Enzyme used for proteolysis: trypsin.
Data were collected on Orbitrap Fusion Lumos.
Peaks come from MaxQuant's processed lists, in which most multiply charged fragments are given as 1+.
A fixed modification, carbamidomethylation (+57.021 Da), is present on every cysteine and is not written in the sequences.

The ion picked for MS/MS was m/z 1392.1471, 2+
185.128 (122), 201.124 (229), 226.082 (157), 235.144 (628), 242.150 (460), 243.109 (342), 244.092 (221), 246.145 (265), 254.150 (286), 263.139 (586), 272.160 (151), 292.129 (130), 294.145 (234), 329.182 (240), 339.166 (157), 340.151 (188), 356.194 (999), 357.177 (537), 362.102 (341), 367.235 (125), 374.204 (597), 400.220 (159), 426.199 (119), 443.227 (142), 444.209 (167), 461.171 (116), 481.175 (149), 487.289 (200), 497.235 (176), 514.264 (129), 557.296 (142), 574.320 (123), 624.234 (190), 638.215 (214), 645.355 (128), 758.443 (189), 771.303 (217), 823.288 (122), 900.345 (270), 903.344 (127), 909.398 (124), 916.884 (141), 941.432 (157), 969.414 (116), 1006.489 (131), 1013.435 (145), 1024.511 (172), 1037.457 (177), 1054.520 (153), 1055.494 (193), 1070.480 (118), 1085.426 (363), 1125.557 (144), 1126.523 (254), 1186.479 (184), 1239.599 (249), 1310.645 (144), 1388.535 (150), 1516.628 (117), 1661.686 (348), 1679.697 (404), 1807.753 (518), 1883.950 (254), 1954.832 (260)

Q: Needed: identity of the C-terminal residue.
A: L/I (leucine or isoleucine).

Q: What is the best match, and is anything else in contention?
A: {"YVMDDFEGQTSDKYQFALASLQNL": 0.99}

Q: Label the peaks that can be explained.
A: 356.19 (y3-H2O), 235.14 (a2), 374.20 (y3), 263.14 (b2), 357.18 (y3-NH3), 1807.75 (b15), 242.15 (internal LQ), 1679.70 (b14), 1085.43 (b9), 1661.69 (b14-H2O), 243.11 (internal QN), 362.10 (internal MDD), 254.15 (internal LAS-H2O), 900.35 (b7), 246.15 (y2), 1954.83 (b16), 1883.95 (y17), 329.18 (internal SLQ), 201.12 (internal SL), 771.30 (b6), 487.29 (y4), 624.23 (b5), 758.44 (y7), 1186.48 (b10), 400.22 (internal ASLQ), 272.16 (internal LAS), 1388.54 (b12), 1013.44 (b17^2+), 443.23 (internal SLQN), 557.30 (y5-NH3), 292.13 (internal YQ), 645.36 (y6), 574.32 (y5), 185.13 (internal AL), 1516.63 (b13), 461.17 (internal VMDD)